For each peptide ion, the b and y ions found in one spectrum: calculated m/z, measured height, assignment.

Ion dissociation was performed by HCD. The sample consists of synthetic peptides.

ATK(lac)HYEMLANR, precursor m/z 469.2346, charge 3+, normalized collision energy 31
173.09;0.45 [b2]
175.12;0.41 [y1]
237.15;0.02 [y4^2]
255.64;0.04 [b4^2]
289.16;0.23 [y2]
302.67;0.02 [y5^2]
337.17;0.12 [b5^2]
360.20;1.00 [y3]
367.19;0.03 [y6^2]
401.69;0.24 [b6^2]
467.21;0.12 [b7^2]
473.28;0.81 [y4]
510.27;0.24 [b4]
517.25;0.44 [y8^2]
559.27;0.10 [b9^2]
604.32;0.54 [y5]
617.31;0.29 [y9^2]
667.83;0.18 [y10^2]
673.33;0.06 [b5]
733.37;0.24 [y6]
802.37;0.38 [b6]
896.43;0.19 [y7]
933.41;0.13 [b7]
1033.49;0.19 [y8]
1046.50;0.02 [b8]

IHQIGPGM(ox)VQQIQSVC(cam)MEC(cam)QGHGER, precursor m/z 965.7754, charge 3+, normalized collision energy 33
175.12;0.67 [y1]
251.15;1.00 [b2]
361.18;0.33 [y3]
379.21;0.97 [b3]
492.29;0.19 [b4]
498.24;0.13 [y4]
549.31;0.17 [b5]
555.26;0.29 [y5]
603.31;0.11 [b11^2]
683.32;0.16 [y6]
850.42;0.19 [b8]
949.49;0.23 [b9]
962.47;0.39 [b17^2]
1077.55;0.13 [b10]
1205.61;0.12 [b11]

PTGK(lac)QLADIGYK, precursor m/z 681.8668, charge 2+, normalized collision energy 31
147.11;1.00 [y1]
199.11;0.66 [b2]
256.13;0.06 [b3]
310.18;0.47 [y2]
349.20;0.06 [b6^2]
367.20;0.62 [y3]
384.72;0.09 [b7^2]
442.23;0.10 [b8^2]
456.25;0.44 [b4]
480.28;0.97 [y4]
527.28;0.12 [b10^2]
554.31;0.03 [y9^2]
584.30;0.27 [b5]
595.31;0.40 [y5]
666.35;0.38 [y6]
697.39;0.17 [b6]
768.43;0.13 [b7]
779.43;0.54 [y7]
883.45;0.24 [b8]
907.49;0.39 [y8]
996.54;0.05 [b9]
1053.56;0.35 [b10]
1107.60;0.15 [y9]
1164.63;1.00 [y10]
1216.62;0.01 [b11]
1265.67;0.51 [y11]

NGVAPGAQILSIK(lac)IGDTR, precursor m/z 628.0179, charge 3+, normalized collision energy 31
172.07;0.56 [b2]
175.12;0.26 [y1]
271.14;0.77 [b3]
276.17;1.00 [y2]
342.18;0.31 [b4]
381.21;0.20 [y6^2]
391.19;0.11 [y3]
437.75;0.02 [y7^2]
448.22;0.46 [y4]
496.25;0.02 [b6]
561.30;0.45 [y5]
567.29;0.05 [b7]
661.38;0.01 [b13^2]
695.35;0.27 [b8]
761.42;0.51 [y6]
770.94;0.06 [y14^2]
806.46;0.14 [y15^2]
808.43;0.18 [b9]
855.99;0.03 [y16^2]
874.50;0.18 [y7]
921.52;0.02 [b10]
961.53;0.55 [y8]
1008.55;0.01 [b11]
1074.62;0.35 [y9]
1187.70;0.08 [y10]
1321.75;0.01 [b13]
1443.82;0.01 [y13]

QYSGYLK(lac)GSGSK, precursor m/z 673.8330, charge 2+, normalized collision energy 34
147.11;0.39 [y1]
234.14;0.10 [y2]
291.17;0.15 [y3]
292.13;0.12 [b2]
378.20;0.21 [y4]
435.22;1.00 [y5]
635.34;0.72 [y6]
748.42;0.57 [y7]
911.48;0.17 [y8]
968.50;0.30 [y9]
1055.54;0.83 [y10]
1218.60;0.11 [y11]

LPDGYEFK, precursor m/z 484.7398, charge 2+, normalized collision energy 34
147.11;0.21 [y1]
211.14;0.06 [b2]
294.18;0.54 [y2]
326.17;0.03 [b3]
383.19;0.01 [b4]
423.22;0.11 [y3]
428.20;0.94 [y7^2]
586.29;0.05 [y4]
643.31;0.53 [y5]
675.30;0.02 [b6]
758.34;1.00 [y6]
855.39;0.61 [y7]

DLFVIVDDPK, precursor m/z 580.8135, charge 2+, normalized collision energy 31
147.11;0.94 [y1]
229.12;0.84 [b2]
244.17;1.00 [y2]
359.19;0.21 [y3]
376.19;0.32 [b3]
393.22;0.07 [y7^2]
466.76;0.07 [y8^2]
475.26;0.31 [b4]
573.29;0.33 [y5]
686.37;0.41 [y6]
687.41;0.54 [b6]
785.44;0.60 [y7]
802.43;0.11 [b7]
932.51;0.49 [y8]

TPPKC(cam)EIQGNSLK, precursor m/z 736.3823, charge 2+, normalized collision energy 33
147.11;0.25 [y1]
199.11;0.04 [b2]
260.20;0.16 [y2]
296.16;0.14 [b3]
461.27;0.63 [y4]
759.44;1.00 [y7]
888.48;0.79 [y8]

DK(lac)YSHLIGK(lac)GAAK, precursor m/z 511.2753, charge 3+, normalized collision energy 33
147.11;0.72 [y1]
218.15;0.15 [y2]
289.19;0.08 [y3]
302.18;0.03 [y6^2]
316.15;0.30 [b2]
346.21;0.31 [y4]
352.16;0.09 [b5^2]
408.70;0.04 [b6^2]
479.21;0.08 [b3]
483.79;0.42 [y9^2]
527.31;0.23 [y10^2]
546.32;0.13 [y5]
603.35;1.00 [y6]
608.84;0.38 [y11^2]
703.30;0.21 [b5]
708.90;0.05 [y12^2]
716.43;0.89 [y7]
816.39;0.13 [b6]
829.51;0.44 [y8]
929.47;0.03 [b7]
966.57;0.04 [y9]
986.49;0.03 [b8]
1053.61;0.03 [y10]

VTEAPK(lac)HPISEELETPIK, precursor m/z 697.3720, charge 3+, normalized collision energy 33
147.11;0.21 [y1]
201.12;0.39 [b2]
260.20;0.04 [y2]
330.17;0.08 [b3]
357.25;0.45 [y3]
401.20;0.04 [b4]
458.30;0.24 [y4]
498.26;0.03 [b5]
587.34;0.06 [y5]
628.34;0.06 [y11^2]
696.87;0.20 [y12^2]
700.42;0.10 [y6]
796.93;0.10 [y13^2]
829.47;0.07 [y7]
845.46;0.54 [y14^2]
880.98;0.34 [y15^2]
945.50;0.14 [y16^2]
958.51;0.05 [y8]
996.02;0.14 [y17^2]
1045.54;0.25 [y9]
1158.63;0.09 [y10]
1255.68;1.00 [y11]
1392.74;0.19 [y12]
1689.91;0.03 [y14]